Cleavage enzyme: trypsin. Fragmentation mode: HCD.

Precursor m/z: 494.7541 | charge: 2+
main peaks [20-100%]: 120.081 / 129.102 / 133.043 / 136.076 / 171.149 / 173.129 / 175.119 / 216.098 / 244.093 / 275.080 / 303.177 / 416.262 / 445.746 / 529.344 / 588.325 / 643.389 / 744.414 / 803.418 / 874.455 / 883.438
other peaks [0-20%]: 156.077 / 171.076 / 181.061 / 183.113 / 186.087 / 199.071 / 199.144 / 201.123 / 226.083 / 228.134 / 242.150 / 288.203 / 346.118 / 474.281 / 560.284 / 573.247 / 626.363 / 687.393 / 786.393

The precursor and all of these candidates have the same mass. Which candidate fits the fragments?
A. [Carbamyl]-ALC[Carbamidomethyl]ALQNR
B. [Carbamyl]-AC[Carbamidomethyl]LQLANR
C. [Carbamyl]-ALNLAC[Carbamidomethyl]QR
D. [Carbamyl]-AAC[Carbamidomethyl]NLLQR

The answer is [Carbamyl]-AAC[Carbamidomethyl]NLLQR, option D.

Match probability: 0.99
Peak annotations: 133.043 = immonium C(cam) | 175.119 = y1+ | 186.087 = b2+ | 228.134 = NL internal | 242.150 = LQ internal | 275.080 = C[Carbamidomethyl]N internal | 303.177 = y2+ | 346.118 = b3+ | 416.262 = y3+ | 529.344 = y4+ | 573.247 = b5+ | 626.363 = y5-NH3+ | 643.389 = y5+ | 786.393 = y6-NH3+ | 803.418 = y6+ | 874.455 = y7+